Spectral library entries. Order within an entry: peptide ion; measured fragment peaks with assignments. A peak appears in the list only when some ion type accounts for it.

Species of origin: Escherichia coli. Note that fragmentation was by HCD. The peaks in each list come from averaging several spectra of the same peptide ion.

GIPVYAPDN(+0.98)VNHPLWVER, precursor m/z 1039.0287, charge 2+
110.071 : 3 [imm(H)]
136.075 : 5 [imm(Y)]
143.118 : 9 [a2]
169.133 : 38 [internal PV-CO]
171.113 : 4 [b2]
175.119 : 12 [y1]
197.128 : 41 [internal PV]
268.165 : 22 [b3]
304.161 : 6 [y2]
328.114 : 3 [internal PDN(+0.98)]
339.239 : 5 [a4]
360.191 : 38 [internal PVY]
367.234 : 8 [b4]
403.231 : 18 [y3]
502.304 : 7 [a5]
530.297 : 10 [b5]
573.339 : 13 [a6]
589.309 : 9 [y4]
601.333 : 12 [b6]
632.823 : 3 [y10++]
730.354 : 3 [y12-NH3++]
738.864 : 35 [y12++]
774.382 : 20 [y13++]
799.445 : 42 [y6]
855.915 : 20 [y14++]
905.448 : 3 [y15++]
936.505 : 12 [y7]
944.970 : 3 [y16-H2O++]
945.467 : 6 [y16-NH3++]
953.980 : 51 [y16++]
954.475 : 72 [y16++ isotope]
1030.515 : 3 [p-NH3++]
1050.546 : 13 [y8]
1149.616 : 13 [y9]
1264.642 : 11 [y10]
1278.611 : 5 [b12]
1379.667 : 5 [y11]
1459.704 : 5 [y12-NH3]
1476.723 : 100 [y12]
1547.762 : 29 [y13]
1710.824 : 19 [y14]
1809.897 : 3 [y15]
1810.887 : 4 [y15 isotope]
1906.959 : 3 [y16]
1907.946 : 3 [y16 isotope]
How sure: firm

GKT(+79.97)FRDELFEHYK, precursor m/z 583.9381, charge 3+
129.102 : 100 [y1-H2O]
130.086 : 16 [y1-NH3]
136.076 : 34 [imm(Y)]
147.113 : 24 [y1]
169.097 : 9 [b2-NH3]
186.124 : 39 [b2]
269.160 : 4 [b3-H3PO4]
310.176 : 28 [y2]
408.703 : 4 [b7-H3PO4++]
447.235 : 16 [y3]
465.245 : 5 [b8-H3PO4++]
551.279 : 15 [p-H3PO4+++]
576.278 : 5 [y4]
603.299 : 10 [b10-H3PO4++]
671.829 : 15 [b11-H3PO4++]
692.338 : 17 [y10++]
723.345 : 12 [y5]
733.856 : 51 [y11-H3PO4++]
1205.591 : 14 [b10-H3PO4]
How sure: firm

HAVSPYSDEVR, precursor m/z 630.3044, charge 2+
102.055 : 5 [imm(E)]
110.071 : 100 [imm(H)]
112.087 : 5 [imm(R-NH3)]
136.075 : 9 [imm(Y)]
143.117 : 4 [internal AV-CO]
157.097 : 5 [internal SP-CO]
157.108 : 4 [y1-H2O]
158.092 : 10 [y1-NH3]
171.112 : 3 [internal AV]
175.119 : 34 [y1]
181.108 : 39 [a2]
185.092 : 2 [internal SP]
187.107 : 3 [internal VS]
209.103 : 76 [b2]
233.128 : 4 [internal PY-CO]
257.160 : 3 [y2-NH3]
258.143 : 3 [internal AVS]
261.123 : 2 [internal PY]
274.187 : 17 [y2]
290.161 : 28 [b3-H2O]
308.171 : 9 [b3]
377.191 : 4 [b4-H2O]
385.218 : 3 [y3-H2O]
395.203 : 4 [b4]
403.229 : 12 [y3]
463.181 : 3 [internal PYSD]
592.223 : 2 [internal PYSDE]
621.296 : 4 [p-H2O++]
865.401 : 16 [y7]
952.436 : 20 [y8]
1051.503 : 25 [y9]
1122.548 : 13 [y10]
1123.537 : 7 [y10 isotope]
How sure: firm

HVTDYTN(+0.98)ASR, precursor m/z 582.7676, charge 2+
136.076 : 4 [imm(Y)]
158.093 : 5 [y1-NH3]
175.119 : 16 [y1]
201.124 : 3 [internal VT]
209.140 : 100 [a2]
237.135 : 57 [b2]
245.125 : 2 [y2-NH3]
333.189 : 27 [y3]
448.216 : 2 [y4]
549.264 : 3 [y5]
574.260 : 3 [p-NH3++]
712.327 : 31 [y6]
827.349 : 9 [y7]
885.373 : 3 [b8-H2O]
910.388 : 6 [y8-H2O]
928.401 : 74 [y8]
1009.460 : 3 [y9-H2O]
1027.469 : 22 [y9]
How sure: firm

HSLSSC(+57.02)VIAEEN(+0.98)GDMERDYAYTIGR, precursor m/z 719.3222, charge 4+
102.055 : 21 [imm(E)]
110.072 : 28 [imm(H)]
136.076 : 72 [imm(Y)]
157.134 : 13 [internal IA-CO]
173.092 : 24 [internal AE-CO]
175.119 : 33 [y1]
185.128 : 17 [internal IA]
201.087 : 25 [internal AE]
225.098 : 16 [b2]
386.176 : 13 [b7++]
609.339 : 13 [y5]
654.261 : 16 [b6-H2O]
672.276 : 53 [b6]
687.828 : 47 [y11++]
743.350 : 19 [a7]
753.332 : 15 [b7-H2O]
771.345 : 100 [b7]
773.852 : 85 [y13++]
831.363 : 62 [y14++]
843.439 : 19 [y7]
884.428 : 19 [b8]
886.879 : 15 [y15-H2O++]
895.886 : 50 [y15++]
951.407 : 13 [y16-H2O++]
960.413 : 31 [y16++]
995.927 : 75 [y17++]
1052.466 : 20 [y18++]
How sure: firm